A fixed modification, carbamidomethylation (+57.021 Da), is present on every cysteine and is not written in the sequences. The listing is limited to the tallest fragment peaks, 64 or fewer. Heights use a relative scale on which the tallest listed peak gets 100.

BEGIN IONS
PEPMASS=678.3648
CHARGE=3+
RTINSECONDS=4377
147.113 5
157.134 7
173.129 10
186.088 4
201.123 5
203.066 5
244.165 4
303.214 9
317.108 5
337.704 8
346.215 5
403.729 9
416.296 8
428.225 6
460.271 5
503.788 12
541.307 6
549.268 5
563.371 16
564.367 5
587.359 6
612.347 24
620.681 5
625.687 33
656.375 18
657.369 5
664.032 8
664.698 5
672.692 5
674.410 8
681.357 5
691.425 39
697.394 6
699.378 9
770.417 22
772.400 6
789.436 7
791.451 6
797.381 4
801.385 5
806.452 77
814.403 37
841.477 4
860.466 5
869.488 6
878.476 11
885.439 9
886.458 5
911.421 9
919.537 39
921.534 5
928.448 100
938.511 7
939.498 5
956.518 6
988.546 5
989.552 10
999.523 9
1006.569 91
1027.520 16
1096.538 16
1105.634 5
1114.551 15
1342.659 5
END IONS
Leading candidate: (carb)-DLRLASDNVSIDQFLRK (99%)
Mods: carbamylation on the N-terminus
Chemical formula: C87H145N27O29
Calculated monoisotopic mass: 2032.0702 Da
Share of listed intensity explained: 76%
Cleavages seen: 15 of 16
From protein: Zinc finger protein 280D (ZNF280D, Q6N043)
Order not fixed by the main ion series: L2-R3
Interpreted peaks: 147.113 y1, 303.214 y2, 416.296 y3, 563.371 y4, 691.425 y5, 346.215 y5++, 806.452 y6, 403.729 y6++, 919.537 y7, 460.271 y7++, 1006.569 y8, 503.788 y8++, 1105.634 y9, 625.687 y16+++, 428.225 b3, 541.307 b4, 612.347 b5, 699.378 b6, 814.403 b7, 928.448 b8, 1027.520 b9, 1114.551 b10, 1342.659 b12, 337.704 y5-NH3++, 797.381 b7-NH3, 911.421 b8-NH3, 1096.538 b10-H2O, 549.268 b10-NH3++, 999.523 a9, 672.692 prec-NH3+++, 173.129 internal SI-CO, 201.123 internal SI, 203.066 internal SD, 317.108 internal SDN

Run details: Organism: Homo sapiens. The digest was prepared with trypsin. The peptide ions were fragmented by HCD.